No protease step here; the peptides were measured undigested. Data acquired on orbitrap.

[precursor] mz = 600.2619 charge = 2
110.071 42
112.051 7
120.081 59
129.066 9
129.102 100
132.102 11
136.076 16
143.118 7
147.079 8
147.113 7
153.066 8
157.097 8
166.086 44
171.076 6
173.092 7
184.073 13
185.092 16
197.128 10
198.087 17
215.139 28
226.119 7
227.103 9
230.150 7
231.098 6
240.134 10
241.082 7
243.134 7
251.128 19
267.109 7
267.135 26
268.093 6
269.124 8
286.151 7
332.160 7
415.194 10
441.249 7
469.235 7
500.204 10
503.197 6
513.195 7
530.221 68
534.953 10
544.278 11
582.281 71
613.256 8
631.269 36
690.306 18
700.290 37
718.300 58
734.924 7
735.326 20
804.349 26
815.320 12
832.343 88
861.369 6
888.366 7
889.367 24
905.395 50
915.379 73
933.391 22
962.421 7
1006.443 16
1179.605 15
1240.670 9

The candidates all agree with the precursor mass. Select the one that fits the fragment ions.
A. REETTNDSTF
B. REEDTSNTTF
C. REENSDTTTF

B, that is, REEDTSNTTF.

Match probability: 99%
What each peak is: y_1 (166.086); y_2 (267.135); b_2 (286.151); b_3 (415.194); b_4 (530.221); b_5 (631.269); b_6 (718.300); b_7 (832.343); b_8 (933.391); b_2-NH3 (269.124); b_4-NH3 (513.195); b_5-H2O (613.256); b_6-H2O (700.290); b_7-NH3 (815.320); b_8-H2O (915.379); a_6 (690.306); a_7 (804.349); a_8 (905.395); F immonium (120.081)